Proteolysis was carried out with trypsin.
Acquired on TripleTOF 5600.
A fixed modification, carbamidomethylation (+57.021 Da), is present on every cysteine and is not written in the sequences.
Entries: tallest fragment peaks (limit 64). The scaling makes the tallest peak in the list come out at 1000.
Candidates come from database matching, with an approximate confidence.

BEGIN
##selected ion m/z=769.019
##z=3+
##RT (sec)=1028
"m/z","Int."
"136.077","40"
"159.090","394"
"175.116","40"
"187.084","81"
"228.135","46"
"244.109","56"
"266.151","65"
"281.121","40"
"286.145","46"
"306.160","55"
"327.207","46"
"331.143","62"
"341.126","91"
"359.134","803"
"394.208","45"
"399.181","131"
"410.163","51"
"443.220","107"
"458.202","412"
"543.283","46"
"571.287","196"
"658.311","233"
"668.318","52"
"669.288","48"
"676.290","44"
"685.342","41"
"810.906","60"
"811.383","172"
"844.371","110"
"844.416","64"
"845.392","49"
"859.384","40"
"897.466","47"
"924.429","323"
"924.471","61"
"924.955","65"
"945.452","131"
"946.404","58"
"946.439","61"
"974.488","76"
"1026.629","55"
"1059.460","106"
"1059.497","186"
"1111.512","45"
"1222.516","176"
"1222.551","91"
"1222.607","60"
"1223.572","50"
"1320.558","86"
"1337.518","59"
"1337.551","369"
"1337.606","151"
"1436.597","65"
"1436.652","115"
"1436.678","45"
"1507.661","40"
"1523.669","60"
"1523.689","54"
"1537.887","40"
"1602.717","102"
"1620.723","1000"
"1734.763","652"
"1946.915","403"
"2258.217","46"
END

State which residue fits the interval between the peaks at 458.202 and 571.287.
Taking the difference yields 113.085, in agreement with leucine or isoleucine (L/I), residue mass 113.084.

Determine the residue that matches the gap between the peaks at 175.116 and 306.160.
The residue matching the gap of 131.044 is methionine (M), residue mass 131.040.

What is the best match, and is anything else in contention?
1) DGWVLNPSVDYNTWSQHMR | 0.99

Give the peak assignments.
175.116 -> y1+ +R, 306.160 -> y2+ +M, 443.220 -> y3+ +H, 286.145 -> y4++ +Q, 658.311 -> y5+ +S, 945.452 -> y7+ +TW, 1059.497 -> y8+ +N, 1222.551 -> y9+ +Y, 1337.551 -> y10+ +D, 669.288 -> y10++, 1436.652 -> y11+ +V, 1523.669 -> y12+ +S, 1620.723 -> y13+ +P, 924.429 -> y15++ +LN, 1946.915 -> y16+ +V, 359.134 -> b3+ +DGW, 458.202 -> b4+ +V, 571.287 -> b5+ +L, 685.342 -> b6+ +N, 1734.763 -> b15+, 1320.558 -> y10-NH3+, 1602.717 -> y13-H2O+, 859.384 -> y14-NH3++, 341.126 -> b3-H2O+, 331.143 -> a3+, 228.135 -> LN internal, 244.109 -> GW internal, 676.290 -> PSVDYN internal, 136.077 -> Imm-Y, 159.090 -> Imm-W

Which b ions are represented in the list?
b3, b4, b5, b6 and b15.

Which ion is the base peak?
The peak at m/z 1620.723 comes from y13+, that is, the last 13 residues (PSVDYNTWSQHMR), charge 1+.

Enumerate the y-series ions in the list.
y1, y2, y3, y4, y5, y7, y8, y9, y10, y11, y12, y13, y15 and y16.

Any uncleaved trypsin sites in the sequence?
None were missed.